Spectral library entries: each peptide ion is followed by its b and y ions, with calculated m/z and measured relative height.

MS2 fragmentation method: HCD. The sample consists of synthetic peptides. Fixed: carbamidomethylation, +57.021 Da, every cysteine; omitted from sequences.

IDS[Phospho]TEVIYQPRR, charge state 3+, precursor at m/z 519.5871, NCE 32
175.119	81	y1
229.118	52	b2
360.201	21	y5²⁺
416.743	63	y6²⁺
428.273	30	y3
466.277	100	y7²⁺
530.799	69	y8²⁺
556.331	14	y4
581.322	75	y9²⁺
719.395	25	y5
832.479	13	y6

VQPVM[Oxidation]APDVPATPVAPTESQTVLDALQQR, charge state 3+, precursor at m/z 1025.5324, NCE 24
175.119	14	y1
228.134	14	b2
303.178	21	y2
325.187	16	b3
424.255	19	b4
431.236	49	y3
544.320	19	y4
571.291	7	b5
615.357	26	y5
642.328	23	b6
730.384	44	y6
793.413	74	y14²⁺
828.931	33	y15²⁺
843.468	49	y7
854.408	7	b8
926.992	35	y17²⁺
942.537	21	y8
953.476	100	b9
977.516	7	y18²⁺
1043.584	26	y9
1061.561	23	y20²⁺
1121.566	9	b11
1171.643	12	y10
1217.135	2	y23²⁺
1222.614	49	b12
1258.675	21	y11
1387.718	5	y12
1418.735	9	b14
1489.772	26	b15
1585.818	53	y14
1586.825	51	b16
1656.855	9	y15
1852.976	5	y17

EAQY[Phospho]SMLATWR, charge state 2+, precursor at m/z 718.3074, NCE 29
175.119	20	y1
201.087	2	b2
329.146	6	b3
361.198	30	y2
462.246	61	y3
533.283	100	y4
572.175	3	b4
618.268	28	y9²⁺
646.367	66	y5
653.786	5	y10²⁺
777.408	44	y6
864.440	86	y7
1107.469	78	y8
1235.528	3	y9

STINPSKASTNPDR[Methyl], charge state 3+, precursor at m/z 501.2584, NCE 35
189.087	26	b2
189.135	43	y1
201.111	4	y3²⁺
401.214	47	y3
416.214	3	b4
451.738	26	y8²⁺
495.254	19	y9²⁺
515.257	21	y4
543.781	58	y10²⁺
600.802	18	y11²⁺
616.305	20	y5
657.344	3	y12²⁺
703.337	64	y6
774.374	100	y7
902.469	26	y8
989.501	23	y9
1086.554	10	y10

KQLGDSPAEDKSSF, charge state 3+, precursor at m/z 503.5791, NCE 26
166.086	19	y1
253.118	4	y2
257.161	1	b2
315.166	6	b6²⁺
356.661	4	y6²⁺
363.693	24	b7²⁺
370.245	6	b3
399.211	11	b8²⁺
427.266	1	b4
440.706	100	y8²⁺
463.733	5	b9²⁺
468.245	5	y4
484.222	8	y9²⁺
542.293	15	b5
570.246	2	y11²⁺
583.272	34	y5
626.788	2	y12²⁺
628.810	5	b12²⁺
629.325	95	b6
672.326	20	b13²⁺
712.315	68	y6
783.352	35	y7
797.415	15	b8
880.405	8	y8

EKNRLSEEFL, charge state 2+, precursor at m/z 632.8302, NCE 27
132.102	20	y1
258.145	2	b2
279.170	61	y2
372.188	2	b3
408.213	3	y3
429.227	8	b7²⁺
493.749	60	b8²⁺
528.289	9	b4
567.283	91	b9²⁺
568.309	11	y9²⁺
641.373	10	b5
728.405	8	b6
857.448	29	b7
893.473	7	y7
986.490	100	b8
1007.516	34	y8
1133.559	25	b9

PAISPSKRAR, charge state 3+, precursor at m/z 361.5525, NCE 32
169.097	26	b2
175.119	43	y1
246.156	6	y2
265.680	5	y4²⁺
357.722	70	y6²⁺
401.238	86	y7²⁺
457.780	48	y8²⁺
493.299	100	y9²⁺
530.352	3	y4
617.384	4	y5
714.437	22	y6
801.469	17	y7

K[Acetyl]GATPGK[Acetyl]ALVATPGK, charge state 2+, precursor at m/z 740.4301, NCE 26
147.113	1	y1
204.134	1	y2
228.134	15	b2
299.171	30	b3
301.187	38	y3
400.219	35	b4
402.235	12	y4
473.272	10	y5
497.272	1	b5
540.824	14	y11²⁺
554.293	1	b6
572.340	7	y6
591.348	8	y12²⁺
685.424	4	y7
724.399	3	b7
756.461	8	y8
795.436	3	b8
908.520	4	b9
926.567	2	y9
983.588	5	y10
1007.588	7	b10
1078.625	5	b11
1080.641	100	y11
1179.673	11	b12
1181.689	15	y12
1252.726	6	y13
1309.747	5	y14

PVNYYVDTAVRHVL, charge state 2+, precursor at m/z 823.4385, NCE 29
197.128	45	b2
231.170	5	y2
311.171	95	b3
368.229	14	y3
474.235	45	b4
524.330	23	y4
586.825	5	y10²⁺
623.399	18	y5
637.298	27	b5
639.828	14	b11²⁺
668.356	5	y11²⁺
694.436	14	y6
708.357	59	b12²⁺
725.378	55	y12²⁺
736.366	14	b6
757.891	55	b13²⁺
774.912	18	y13²⁺
795.484	59	y7
851.393	14	b7
910.510	82	y8
1009.579	95	y9
1172.642	100	y10
1278.648	9	b11
1335.706	45	y11
1449.749	64	y12
1548.817	5	y13

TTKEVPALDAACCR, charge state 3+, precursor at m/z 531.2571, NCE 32
175.119	15	y1
203.103	4	b2
248.094	4	y3²⁺
283.612	7	y4²⁺
319.131	4	y5²⁺
328.684	10	b6²⁺
331.198	4	b3
335.150	13	y2
364.203	6	b7²⁺
420.745	5	b8²⁺
460.240	11	b4
478.258	11	b9²⁺
495.180	60	y3
513.777	2	b10²⁺
559.309	37	b5
566.217	76	y4
637.254	63	y5
656.361	3	b6
727.398	67	b7
752.281	100	y6
840.483	6	b8
865.365	13	y7
936.403	5	y8
955.509	8	b9
1033.455	2	y9

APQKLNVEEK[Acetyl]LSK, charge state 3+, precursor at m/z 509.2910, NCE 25
147.113	11	y1
169.097	16	b2
234.145	16	y2
347.229	5	y3
376.227	11	b7²⁺
437.748	5	y7²⁺
440.748	16	b8²⁺
517.334	16	y4
590.322	5	b10²⁺
615.359	21	y10²⁺
646.377	47	y5
652.378	16	b6
679.388	90	y11²⁺
727.914	100	y12²⁺
751.446	5	b7
775.420	53	y6
874.488	11	y7
1101.615	5	y9

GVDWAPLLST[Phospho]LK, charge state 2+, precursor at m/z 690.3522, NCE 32
147.113	6	y1
157.097	8	b2
272.124	15	b3
426.236	10	y7²⁺
458.203	6	b4
529.241	16	b5
554.794	12	y9²⁺
641.327	9	y5
851.464	100	y7
852.461	24	b8
922.501	31	y8
1108.580	10	y9
1223.607	10	y10